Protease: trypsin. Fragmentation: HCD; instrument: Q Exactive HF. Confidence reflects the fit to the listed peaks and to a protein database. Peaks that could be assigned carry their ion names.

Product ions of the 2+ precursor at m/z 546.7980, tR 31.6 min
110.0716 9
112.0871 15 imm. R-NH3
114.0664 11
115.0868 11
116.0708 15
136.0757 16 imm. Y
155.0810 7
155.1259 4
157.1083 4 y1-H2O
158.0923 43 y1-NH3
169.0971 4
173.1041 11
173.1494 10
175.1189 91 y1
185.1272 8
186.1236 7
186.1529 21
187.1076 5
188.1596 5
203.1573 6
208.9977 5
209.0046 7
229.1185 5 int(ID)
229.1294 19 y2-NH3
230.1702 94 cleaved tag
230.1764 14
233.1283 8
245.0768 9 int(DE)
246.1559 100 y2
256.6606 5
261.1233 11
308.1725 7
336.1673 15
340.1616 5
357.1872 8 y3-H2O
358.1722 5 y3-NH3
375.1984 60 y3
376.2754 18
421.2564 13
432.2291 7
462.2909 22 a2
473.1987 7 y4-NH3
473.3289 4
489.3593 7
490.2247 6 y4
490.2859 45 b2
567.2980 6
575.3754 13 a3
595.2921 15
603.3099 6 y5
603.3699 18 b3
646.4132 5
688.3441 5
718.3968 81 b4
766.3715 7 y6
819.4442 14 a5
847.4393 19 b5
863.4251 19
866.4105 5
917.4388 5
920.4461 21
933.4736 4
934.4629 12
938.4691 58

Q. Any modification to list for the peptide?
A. Yes (a TMT 6/10/11-plex tag on the N-terminus).

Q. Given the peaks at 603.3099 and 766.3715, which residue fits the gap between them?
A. The gap amounts to 163.0616; the matching residue is tyrosine (Y) at residue mass 163.0633.

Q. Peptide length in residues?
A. A total of 7 residues.

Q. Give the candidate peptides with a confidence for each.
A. [+229.1629]-PYIDEAR
Confidence: 0.99

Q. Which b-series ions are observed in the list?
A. b2, b3, b4 and b5.